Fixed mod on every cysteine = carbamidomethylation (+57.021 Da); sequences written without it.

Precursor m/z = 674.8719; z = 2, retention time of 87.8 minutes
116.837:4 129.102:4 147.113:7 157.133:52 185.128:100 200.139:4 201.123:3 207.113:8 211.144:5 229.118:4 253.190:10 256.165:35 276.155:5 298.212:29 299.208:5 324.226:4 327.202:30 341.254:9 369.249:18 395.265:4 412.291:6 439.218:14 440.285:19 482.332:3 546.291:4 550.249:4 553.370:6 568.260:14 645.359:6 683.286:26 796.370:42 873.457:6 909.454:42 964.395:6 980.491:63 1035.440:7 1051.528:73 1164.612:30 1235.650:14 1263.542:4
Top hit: IAIAALIDEYEK
P(correct): 99%
Other possibilities: none in contention
Elemental formula: C62H101N13O20 | Precursor mass error: +0.5 ppm | Explained intensity: 89% | Protein match: Caprin-1 dimerization domain-containing protein (AXG93_3472s1110, A0A176WQA0) | Taxon: Marchantia polymorpha | Observed mass: 1347.729 Da | Order taken from the database: none
Peak assignments: 185.128 (b(2)), 1051.528 (y(9)), 980.491 (y(8)), 157.133 (a(2)), 796.370 (y(6)), 909.454 (y(7)), 256.165 (internal-AIA), 327.202 (internal-AIAA), 1164.612 (y(10)), 298.212 (b(3)), 683.286 (y(5)), 440.285 (b(5)), 369.249 (b(4)), 439.218 (y(3)), 1235.650 (y(11)), 568.260 (y(4)), 341.254 (a(4)), 147.113 (y(1)), 553.370 (b(6)), 412.291 (a(5)), 276.155 (y(2)), 129.102 (y(1)-H2O), 550.249 (y(4)-H2O), 229.118 (internal-ID), 201.123 (internal-ID-CO)

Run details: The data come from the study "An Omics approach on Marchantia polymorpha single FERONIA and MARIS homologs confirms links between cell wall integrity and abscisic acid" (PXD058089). Sample from Marchantia polymorpha. The proteins were cleaved with trypsin. Tandem mass spectra were obtained on Q Exactive Plus by means of HCD fragmentation.